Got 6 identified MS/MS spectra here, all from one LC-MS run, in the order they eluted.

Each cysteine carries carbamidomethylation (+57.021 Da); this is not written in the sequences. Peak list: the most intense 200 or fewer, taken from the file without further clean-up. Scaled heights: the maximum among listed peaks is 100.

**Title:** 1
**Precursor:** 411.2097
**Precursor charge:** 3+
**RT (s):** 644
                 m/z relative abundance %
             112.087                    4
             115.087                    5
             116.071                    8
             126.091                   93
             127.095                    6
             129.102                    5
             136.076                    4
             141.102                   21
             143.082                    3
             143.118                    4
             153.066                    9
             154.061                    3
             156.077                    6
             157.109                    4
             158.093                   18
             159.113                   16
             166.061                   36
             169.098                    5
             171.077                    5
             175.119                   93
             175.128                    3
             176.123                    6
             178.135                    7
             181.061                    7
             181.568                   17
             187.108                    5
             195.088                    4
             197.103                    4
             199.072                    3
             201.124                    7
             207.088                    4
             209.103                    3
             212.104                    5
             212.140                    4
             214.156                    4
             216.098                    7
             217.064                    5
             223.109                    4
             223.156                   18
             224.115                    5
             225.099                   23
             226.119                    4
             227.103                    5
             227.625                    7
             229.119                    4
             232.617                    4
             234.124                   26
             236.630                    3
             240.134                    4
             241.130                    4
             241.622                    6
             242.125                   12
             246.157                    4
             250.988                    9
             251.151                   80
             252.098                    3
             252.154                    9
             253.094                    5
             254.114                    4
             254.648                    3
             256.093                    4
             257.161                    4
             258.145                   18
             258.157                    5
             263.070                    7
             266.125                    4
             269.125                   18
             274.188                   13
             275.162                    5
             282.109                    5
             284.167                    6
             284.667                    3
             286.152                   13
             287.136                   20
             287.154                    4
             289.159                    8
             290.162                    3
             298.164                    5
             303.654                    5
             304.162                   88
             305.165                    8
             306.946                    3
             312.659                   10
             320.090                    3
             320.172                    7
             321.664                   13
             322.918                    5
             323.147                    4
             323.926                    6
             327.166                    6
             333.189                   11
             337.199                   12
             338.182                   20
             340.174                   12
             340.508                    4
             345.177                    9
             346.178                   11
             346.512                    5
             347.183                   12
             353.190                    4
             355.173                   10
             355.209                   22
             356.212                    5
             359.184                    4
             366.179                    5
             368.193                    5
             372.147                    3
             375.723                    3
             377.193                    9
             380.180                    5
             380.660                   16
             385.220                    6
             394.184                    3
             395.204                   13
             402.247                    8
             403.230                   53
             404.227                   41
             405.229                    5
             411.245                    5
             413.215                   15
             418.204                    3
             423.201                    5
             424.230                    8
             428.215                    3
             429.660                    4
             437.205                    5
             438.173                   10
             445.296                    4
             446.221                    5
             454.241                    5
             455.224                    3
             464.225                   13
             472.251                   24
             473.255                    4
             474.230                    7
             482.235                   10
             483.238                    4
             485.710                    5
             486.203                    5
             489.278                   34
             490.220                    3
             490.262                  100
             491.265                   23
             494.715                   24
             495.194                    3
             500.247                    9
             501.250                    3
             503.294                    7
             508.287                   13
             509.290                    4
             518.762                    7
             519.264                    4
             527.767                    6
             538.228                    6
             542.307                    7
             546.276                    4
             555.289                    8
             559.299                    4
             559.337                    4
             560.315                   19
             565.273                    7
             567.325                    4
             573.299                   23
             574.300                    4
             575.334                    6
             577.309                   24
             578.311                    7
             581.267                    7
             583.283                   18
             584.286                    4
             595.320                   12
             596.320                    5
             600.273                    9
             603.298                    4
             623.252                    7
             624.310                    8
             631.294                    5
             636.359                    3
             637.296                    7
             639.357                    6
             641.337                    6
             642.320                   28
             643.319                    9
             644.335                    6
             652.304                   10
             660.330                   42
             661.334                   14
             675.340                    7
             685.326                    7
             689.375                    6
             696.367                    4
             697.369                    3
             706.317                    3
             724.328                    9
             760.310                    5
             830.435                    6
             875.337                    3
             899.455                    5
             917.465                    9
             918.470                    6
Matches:
1. IHSK[+42.0106]SM[+15.9949]SVER - almost certain
PTMs: acetylation on K4 and oxidation on M6 | Molecular formula: C50H86N16O18S
Labelled peaks: 112.087 R-NH3 immonium, 126.091 K(ac)-NH3 immonium, 127.095 K(ac)-NH3 immonium isotope, 143.118 K(ac) immonium, 157.109 y1-H2O, 158.093 y1-NH3, 175.119 y1, 176.123 y1 isotope, 223.156 a2, 236.630 y4-H2O^2, 251.151 b2, 252.154 b2 isotope, 254.648 b4^2, 286.152 y2-H2O, 287.136 y2-NH3, 287.154 y2-H2O isotope, 289.159 b5-H2O^2, 298.164 b5^2, 304.162 y2, 305.165 y2 isotope, 320.172 b3-H2O, 327.166 internal SK[+42.0106]S-H2O, 338.182 b3, 345.177 internal SK[+42.0106]S, 377.193 internal HSK[+42.0106]-H2O, 385.220 y3-H2O, 395.204 internal HSK[+42.0106], 403.230 y3, 472.251 y4-H2O, 473.255 y4-H2O isotope, 482.235 y8-H2O^2, 490.262 y4, 491.265 y4 isotope, 508.287 b4, 509.290 b4 isotope, 567.325 a5, 573.299 y5-CH4SO, 574.300 y5-CH4SO isotope, 577.309 b5-H2O, 578.311 b5-H2O isotope, 595.320 b5, 596.320 b5 isotope, 637.296 y5, 660.330 y6-CH4SO, 661.334 y6-CH4SO isotope, 706.317 y6-H2O, 724.328 y6, 830.435 y7-CH4SO, 917.465 y8-CH4SO, 918.470 y8-CH4SO isotope
Likely interfering peptide: M[+15.9949]DGVASAR, 2+, precursor 411.69. Ions: 246.157 y2, 263.070 b2, 320.090 b3, 333.189 y3, 404.227 y4, 503.294 y5, 560.315 y6, 675.340 y7

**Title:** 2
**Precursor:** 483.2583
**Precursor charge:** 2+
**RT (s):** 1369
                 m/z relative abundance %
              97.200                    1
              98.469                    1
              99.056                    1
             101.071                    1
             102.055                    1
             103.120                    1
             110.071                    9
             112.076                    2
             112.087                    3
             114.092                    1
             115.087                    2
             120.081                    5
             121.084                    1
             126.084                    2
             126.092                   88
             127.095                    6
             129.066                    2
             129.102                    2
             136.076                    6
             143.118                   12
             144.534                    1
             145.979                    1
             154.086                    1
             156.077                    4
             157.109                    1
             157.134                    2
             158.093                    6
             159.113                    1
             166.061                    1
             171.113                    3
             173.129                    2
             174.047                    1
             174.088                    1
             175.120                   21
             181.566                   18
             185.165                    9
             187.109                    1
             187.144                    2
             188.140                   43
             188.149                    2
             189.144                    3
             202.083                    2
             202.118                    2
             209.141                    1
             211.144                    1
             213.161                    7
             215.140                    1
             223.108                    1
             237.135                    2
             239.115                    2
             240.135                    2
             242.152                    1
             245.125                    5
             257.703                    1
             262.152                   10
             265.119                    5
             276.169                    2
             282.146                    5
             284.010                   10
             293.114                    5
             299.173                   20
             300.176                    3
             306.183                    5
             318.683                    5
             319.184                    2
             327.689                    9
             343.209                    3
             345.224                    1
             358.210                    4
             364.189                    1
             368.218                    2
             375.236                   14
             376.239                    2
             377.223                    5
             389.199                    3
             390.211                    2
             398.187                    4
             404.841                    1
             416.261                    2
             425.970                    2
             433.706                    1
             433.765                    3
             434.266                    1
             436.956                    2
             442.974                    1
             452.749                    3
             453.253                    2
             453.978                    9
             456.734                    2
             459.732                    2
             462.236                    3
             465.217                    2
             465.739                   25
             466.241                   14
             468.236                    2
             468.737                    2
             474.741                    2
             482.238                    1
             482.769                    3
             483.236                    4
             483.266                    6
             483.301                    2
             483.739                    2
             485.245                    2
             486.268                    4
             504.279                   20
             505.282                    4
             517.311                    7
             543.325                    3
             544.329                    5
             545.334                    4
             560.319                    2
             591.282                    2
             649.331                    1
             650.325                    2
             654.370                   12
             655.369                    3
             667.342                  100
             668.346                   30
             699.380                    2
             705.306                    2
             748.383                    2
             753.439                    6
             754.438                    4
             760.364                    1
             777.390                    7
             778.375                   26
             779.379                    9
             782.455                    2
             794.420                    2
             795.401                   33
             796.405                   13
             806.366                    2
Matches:
1. K[+42.0106]QYELSR - almost certain
PTMs: acetylation on K1 | Molecular formula: C42H68N12O14
Labelled peaks: 101.071 Q immonium, 102.055 E immonium, 112.087 R-NH3 immonium, 126.092 K(ac)-NH3 immonium, 127.095 K(ac)-NH3 immonium isotope, 136.076 Y immonium, 143.118 a1, 157.109 y1-H2O, 158.093 y1-NH3, 175.120 y1, 245.125 y2-NH3, 262.152 y2, 265.119 internal YE-CO, 282.146 b2-NH3, 293.114 internal YE, 299.173 b2, 300.176 b2 isotope, 358.210 y3-NH3, 375.236 y3, 376.239 y3 isotope, 389.199 y6-H2O^2, 462.236 b3, 474.741 prec-NH3^2, 486.268 y4-H2O, 504.279 y4, 505.282 y4 isotope, 591.282 b4, 649.331 y5-H2O, 667.342 y5, 668.346 y5 isotope, 777.390 y6-H2O, 778.375 y6-NH3, 779.379 y6-NH3 isotope, 795.401 y6, 796.405 y6 isotope

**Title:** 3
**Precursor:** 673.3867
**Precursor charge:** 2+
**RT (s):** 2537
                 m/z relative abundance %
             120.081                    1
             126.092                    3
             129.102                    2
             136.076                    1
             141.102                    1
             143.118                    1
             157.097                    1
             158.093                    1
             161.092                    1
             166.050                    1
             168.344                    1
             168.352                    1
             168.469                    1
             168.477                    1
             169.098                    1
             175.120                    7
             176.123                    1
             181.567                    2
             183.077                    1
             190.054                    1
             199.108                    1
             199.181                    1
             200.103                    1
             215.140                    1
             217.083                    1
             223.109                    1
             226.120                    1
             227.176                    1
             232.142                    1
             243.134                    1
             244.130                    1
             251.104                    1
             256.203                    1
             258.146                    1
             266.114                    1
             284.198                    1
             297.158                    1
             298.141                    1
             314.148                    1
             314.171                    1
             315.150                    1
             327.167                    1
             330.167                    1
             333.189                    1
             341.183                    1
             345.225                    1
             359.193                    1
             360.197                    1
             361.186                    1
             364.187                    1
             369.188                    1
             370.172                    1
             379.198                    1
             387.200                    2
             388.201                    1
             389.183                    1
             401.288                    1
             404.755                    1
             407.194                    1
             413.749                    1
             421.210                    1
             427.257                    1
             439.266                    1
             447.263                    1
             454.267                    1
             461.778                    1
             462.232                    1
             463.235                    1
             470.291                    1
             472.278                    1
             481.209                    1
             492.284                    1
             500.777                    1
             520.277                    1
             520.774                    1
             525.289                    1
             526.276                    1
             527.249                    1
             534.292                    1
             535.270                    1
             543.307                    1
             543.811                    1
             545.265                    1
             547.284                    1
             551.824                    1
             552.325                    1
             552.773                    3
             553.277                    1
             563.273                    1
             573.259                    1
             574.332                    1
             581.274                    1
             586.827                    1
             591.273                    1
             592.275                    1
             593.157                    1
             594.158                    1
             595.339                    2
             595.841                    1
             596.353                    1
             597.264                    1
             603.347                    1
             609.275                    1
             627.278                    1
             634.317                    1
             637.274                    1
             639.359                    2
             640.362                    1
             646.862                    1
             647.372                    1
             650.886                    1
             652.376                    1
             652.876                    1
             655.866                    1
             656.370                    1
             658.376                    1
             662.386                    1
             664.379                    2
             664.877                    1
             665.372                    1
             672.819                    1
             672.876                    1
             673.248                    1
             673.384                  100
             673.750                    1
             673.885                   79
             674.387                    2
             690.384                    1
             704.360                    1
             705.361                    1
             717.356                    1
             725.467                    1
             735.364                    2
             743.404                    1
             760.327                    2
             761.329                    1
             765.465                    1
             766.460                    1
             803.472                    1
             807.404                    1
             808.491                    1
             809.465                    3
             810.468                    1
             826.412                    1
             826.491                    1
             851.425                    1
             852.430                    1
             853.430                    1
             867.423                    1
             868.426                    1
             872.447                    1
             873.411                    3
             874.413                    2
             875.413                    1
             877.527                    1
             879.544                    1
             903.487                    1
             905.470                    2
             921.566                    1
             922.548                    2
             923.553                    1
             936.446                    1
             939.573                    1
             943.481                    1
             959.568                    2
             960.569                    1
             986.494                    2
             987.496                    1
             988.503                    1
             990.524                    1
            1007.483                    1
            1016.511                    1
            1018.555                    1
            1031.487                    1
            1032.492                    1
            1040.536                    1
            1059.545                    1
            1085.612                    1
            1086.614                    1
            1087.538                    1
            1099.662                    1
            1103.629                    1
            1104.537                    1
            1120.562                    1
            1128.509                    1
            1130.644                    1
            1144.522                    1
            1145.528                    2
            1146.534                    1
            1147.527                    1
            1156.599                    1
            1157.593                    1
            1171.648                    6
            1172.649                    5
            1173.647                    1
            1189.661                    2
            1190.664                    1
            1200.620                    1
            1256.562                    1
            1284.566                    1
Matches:
1. GVSYLK[+42.0106]LRPDR - almost certain
PTMs: acetylation on K6 | Molecular formula: C60H100N18O17
Labelled peaks: 126.092 K(ac)-NH3 immonium, 129.102 a2, 136.076 Y immonium, 143.118 K(ac) immonium, 157.097 b2, 158.093 y1-NH3, 175.120 y1, 176.123 y1 isotope, 223.109 internal SY-CO, 226.120 b3-H2O, 244.130 b3, 251.104 internal SY, 256.203 internal LK[+42.0106]-CO, 284.198 internal LK[+42.0106], 364.187 internal SYL, 369.188 y3-H2O, 370.172 y3-NH3, 379.198 a4, 387.200 y3, 388.201 y3 isotope, 389.183 b4-H2O, 407.194 b4, 413.749 y6^2, 447.263 internal YLK[+42.0106], 461.778 y7-NH3^2, 470.291 y7^2, 492.284 a5, 520.277 b5, 525.289 y4-H2O, 526.276 y4-NH3, 534.292 internal SYLK[+42.0106], 551.824 y8^2, 552.325 y8^2 isotope, 586.827 y9-NH3^2, 595.339 y9^2, 595.841 y9^2 isotope, 639.359 y5-NH3, 640.362 y5-NH3 isotope, 662.386 a6, 664.379 prec-H2O^2, 664.877 prec-H2O^2 isotope, 673.384 prec^2, 673.885 prec^2 isotope, 674.387 prec^2 2nd isotope, 690.384 b6, 803.472 b7, 809.465 y6-NH3, 810.468 y6-NH3 isotope, 826.491 y6, 921.566 y7-H2O, 922.548 y7-NH3, 923.553 y7-NH3 isotope, 939.573 y7, 959.568 b8, 960.569 b8 isotope, 1085.612 y8-NH3, 1086.614 y8-NH3 isotope, 1171.648 b10, 1172.649 b10 isotope, 1173.647 b10 2nd isotope, 1189.661 y9, 1190.664 y9 isotope

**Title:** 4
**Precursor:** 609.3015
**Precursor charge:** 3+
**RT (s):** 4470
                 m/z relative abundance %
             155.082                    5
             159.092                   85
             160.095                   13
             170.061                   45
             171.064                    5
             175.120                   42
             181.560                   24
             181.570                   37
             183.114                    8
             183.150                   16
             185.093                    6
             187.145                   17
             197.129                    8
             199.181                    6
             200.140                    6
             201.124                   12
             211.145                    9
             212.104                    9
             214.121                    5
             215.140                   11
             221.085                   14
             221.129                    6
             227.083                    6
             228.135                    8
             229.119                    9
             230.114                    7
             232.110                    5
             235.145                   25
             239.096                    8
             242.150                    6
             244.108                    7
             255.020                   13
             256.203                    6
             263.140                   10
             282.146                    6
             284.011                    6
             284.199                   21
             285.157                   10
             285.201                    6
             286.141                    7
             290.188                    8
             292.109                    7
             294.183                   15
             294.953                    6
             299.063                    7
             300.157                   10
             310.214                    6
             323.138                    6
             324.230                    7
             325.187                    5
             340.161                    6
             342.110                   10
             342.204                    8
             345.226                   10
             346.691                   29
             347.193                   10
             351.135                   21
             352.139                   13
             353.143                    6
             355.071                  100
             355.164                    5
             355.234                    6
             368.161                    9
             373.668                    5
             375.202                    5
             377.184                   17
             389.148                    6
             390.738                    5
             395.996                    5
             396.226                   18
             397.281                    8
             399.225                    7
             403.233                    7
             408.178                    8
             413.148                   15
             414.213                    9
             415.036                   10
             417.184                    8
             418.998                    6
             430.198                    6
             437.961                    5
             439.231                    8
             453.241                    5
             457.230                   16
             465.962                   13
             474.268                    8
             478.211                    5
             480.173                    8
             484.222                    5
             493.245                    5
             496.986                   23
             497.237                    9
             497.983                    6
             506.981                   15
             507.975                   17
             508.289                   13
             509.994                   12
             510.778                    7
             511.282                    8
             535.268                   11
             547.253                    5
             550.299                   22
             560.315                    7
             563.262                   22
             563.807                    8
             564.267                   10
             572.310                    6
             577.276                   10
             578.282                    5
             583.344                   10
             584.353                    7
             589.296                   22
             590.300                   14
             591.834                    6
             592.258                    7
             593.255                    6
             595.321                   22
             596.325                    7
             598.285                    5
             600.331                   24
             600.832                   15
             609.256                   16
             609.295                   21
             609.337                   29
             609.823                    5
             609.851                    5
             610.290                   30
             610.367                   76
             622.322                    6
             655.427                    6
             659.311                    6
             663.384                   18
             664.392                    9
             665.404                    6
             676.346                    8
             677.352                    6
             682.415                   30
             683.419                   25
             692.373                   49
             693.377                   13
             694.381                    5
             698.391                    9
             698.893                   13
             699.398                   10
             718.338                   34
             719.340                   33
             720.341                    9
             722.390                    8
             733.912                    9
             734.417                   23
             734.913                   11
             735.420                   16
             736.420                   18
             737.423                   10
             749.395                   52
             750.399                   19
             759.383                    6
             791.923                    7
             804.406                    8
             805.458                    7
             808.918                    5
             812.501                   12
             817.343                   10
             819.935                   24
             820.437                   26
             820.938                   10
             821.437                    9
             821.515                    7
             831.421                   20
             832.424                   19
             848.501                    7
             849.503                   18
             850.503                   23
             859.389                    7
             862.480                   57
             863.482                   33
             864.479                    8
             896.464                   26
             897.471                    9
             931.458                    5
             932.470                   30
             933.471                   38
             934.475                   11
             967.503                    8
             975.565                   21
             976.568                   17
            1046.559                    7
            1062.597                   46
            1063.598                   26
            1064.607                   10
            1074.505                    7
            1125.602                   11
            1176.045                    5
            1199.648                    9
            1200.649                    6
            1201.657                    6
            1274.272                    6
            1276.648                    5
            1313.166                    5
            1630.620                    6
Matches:
1. LDLDLCEAFGPSYK[+42.0106]R - almost certain
PTMs: acetylation on K14 | Molecular formula: C81H124N20O26S
Labelled peaks: 175.120 y1, 201.124 a2, 229.119 b2, 342.204 b3, 345.226 y2, 346.691 y5^2, 347.193 y5^2 isotope, 375.202 y6^2, 457.230 b4, 508.289 y3, 595.321 y4, 596.325 y4 isotope, 609.295 prec^3, 692.373 y5, 693.377 y5 isotope, 694.381 y5 2nd isotope, 749.395 y6, 750.399 y6 isotope, 859.389 b7, 896.464 y7, 897.471 y7 isotope, 967.503 y8
Likely interfering peptide: WGDAPVHSIGAALFLDR, 3+, precursor 608.99. Ions: 244.108 b2, 403.233 y3, 550.299 y4, 663.384 y5, 734.417 y6, 805.458 y7, 862.480 y8, 975.565 y9, 1062.597 y10

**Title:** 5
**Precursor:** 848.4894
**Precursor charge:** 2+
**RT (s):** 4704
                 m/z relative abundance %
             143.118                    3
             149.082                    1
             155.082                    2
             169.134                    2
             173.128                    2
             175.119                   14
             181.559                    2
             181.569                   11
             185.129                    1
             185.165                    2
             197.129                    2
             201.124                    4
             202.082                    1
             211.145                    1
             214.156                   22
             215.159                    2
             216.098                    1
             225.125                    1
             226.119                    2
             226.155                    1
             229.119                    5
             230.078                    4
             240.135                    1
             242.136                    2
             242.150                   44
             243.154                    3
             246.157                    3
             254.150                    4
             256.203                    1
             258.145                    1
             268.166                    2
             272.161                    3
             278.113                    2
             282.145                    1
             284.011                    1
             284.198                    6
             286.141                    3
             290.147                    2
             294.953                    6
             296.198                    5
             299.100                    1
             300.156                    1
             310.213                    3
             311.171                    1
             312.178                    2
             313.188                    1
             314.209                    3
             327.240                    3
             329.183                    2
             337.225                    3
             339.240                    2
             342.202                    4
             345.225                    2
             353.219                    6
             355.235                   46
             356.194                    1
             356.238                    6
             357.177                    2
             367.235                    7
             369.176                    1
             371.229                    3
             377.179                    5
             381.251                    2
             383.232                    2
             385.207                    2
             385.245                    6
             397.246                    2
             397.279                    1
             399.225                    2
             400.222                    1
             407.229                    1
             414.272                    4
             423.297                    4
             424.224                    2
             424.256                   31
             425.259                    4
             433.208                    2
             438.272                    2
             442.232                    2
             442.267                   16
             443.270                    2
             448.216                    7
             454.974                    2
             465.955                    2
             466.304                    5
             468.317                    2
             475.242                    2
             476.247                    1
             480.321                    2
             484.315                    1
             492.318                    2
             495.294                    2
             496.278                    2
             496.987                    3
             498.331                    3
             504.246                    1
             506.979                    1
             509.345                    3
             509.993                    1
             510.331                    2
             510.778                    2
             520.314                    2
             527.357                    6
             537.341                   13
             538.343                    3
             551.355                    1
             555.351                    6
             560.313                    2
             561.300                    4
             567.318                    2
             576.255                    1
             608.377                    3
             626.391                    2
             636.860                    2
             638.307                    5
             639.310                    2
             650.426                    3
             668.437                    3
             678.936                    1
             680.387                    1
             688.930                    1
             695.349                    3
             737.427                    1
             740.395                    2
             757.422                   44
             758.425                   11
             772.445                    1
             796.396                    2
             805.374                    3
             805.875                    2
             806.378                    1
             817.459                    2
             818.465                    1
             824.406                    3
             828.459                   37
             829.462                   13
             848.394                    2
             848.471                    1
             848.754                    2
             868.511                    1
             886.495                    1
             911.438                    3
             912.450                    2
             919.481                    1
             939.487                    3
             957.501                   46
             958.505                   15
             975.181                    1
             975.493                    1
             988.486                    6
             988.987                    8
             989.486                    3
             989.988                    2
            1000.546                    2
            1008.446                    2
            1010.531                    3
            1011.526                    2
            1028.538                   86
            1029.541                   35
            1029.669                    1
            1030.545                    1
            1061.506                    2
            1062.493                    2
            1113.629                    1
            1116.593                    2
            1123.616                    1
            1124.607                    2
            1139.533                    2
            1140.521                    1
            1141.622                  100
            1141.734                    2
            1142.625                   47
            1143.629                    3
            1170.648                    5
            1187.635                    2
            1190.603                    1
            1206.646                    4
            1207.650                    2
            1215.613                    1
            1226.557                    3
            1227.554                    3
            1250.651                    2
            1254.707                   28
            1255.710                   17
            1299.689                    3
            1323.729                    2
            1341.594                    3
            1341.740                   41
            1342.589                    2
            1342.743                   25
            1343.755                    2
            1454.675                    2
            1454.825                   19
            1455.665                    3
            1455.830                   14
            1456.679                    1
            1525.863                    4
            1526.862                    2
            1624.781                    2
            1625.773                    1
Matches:
1. K[+42.0106]ALSILAEAPVLASDR - almost certain
PTMs: acetylation on K1 | Molecular formula: C75H130N20O24
Labelled peaks: 143.118 a1, 169.134 internal PV-CO, 173.128 internal LS-CO, 175.119 y1, 185.129 internal AL, 197.129 internal PV, 201.124 internal LS, 214.156 a2, 215.159 a2 isotope, 225.125 b2-NH3, 242.150 b2, 243.154 b2 isotope, 254.150 internal ALS-H2O, 268.166 internal APV, 272.161 internal ALS, 284.198 internal VLA, 290.147 y2, 296.198 internal LSI-H2O, 310.213 internal PVL, 314.209 internal LSI, 327.240 a3, 337.225 b3-H2O, 355.235 b3, 356.238 b3 isotope, 369.176 internal AEAP, 371.229 internal VLAS, 377.179 y3, 381.251 internal APVL, 385.207 internal LAEA, 385.245 internal ALSI, 414.272 a4, 424.256 b4-H2O, 425.259 b4-H2O isotope, 442.267 b4, 443.270 b4 isotope, 448.216 y4, 527.357 a5, 537.341 b5-H2O, 538.343 b5-H2O isotope, 555.351 b5, 561.300 y5, 650.426 b6-H2O, 668.437 b6, 740.395 y7-NH3, 757.422 y7, 758.425 y7 isotope, 828.459 y8, 829.462 y8 isotope, 868.511 b8, 939.487 y9-H2O, 957.501 y9, 958.505 y9 isotope, 1010.531 y10-H2O, 1011.526 y10-H2O isotope, 1028.538 y10, 1029.541 y10 isotope, 1030.545 y10 2nd isotope, 1123.616 y11-H2O, 1124.607 y11-NH3, 1141.622 y11, 1142.625 y11 isotope, 1143.629 y11 2nd isotope, 1254.707 y12, 1255.710 y12 isotope, 1323.729 y13-H2O, 1341.740 y13, 1342.743 y13 isotope, 1343.755 y13 2nd isotope, 1454.825 y14, 1455.830 y14 isotope, 1525.863 y15, 1526.862 y15 isotope

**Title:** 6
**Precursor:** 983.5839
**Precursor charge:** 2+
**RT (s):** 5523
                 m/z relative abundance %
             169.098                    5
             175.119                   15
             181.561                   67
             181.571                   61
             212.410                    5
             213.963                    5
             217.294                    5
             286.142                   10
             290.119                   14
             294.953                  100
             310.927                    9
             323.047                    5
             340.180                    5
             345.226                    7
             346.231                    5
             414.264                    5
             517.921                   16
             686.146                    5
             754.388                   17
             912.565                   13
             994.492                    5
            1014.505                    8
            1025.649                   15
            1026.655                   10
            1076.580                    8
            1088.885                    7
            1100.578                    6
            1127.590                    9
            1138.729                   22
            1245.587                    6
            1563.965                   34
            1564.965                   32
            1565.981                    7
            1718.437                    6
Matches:
1. AAM[+15.9949]LPTNIILLQNLVK[+42.0106]R - highly likely
PTMs: oxidation on M3 and acetylation on K16 | Molecular formula: C88H156N24O24S
Labelled peaks: 175.119 y1, 290.119 b3, 345.226 y2, 912.565 y7, 1025.649 y8, 1026.655 y8 isotope, 1138.729 y9, 1563.965 y13, 1564.965 y13 isotope, 1565.981 y13 2nd isotope

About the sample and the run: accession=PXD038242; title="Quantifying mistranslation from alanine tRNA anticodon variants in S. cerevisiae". Derived from Saccharomyces cerevisiae. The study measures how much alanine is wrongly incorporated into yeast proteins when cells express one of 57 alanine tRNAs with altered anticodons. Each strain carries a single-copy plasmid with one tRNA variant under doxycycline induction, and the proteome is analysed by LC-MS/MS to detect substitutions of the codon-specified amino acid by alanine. Digestion enzyme: trypsin. Spectra from Orbitrap Eclipse, fragmentation method HCD.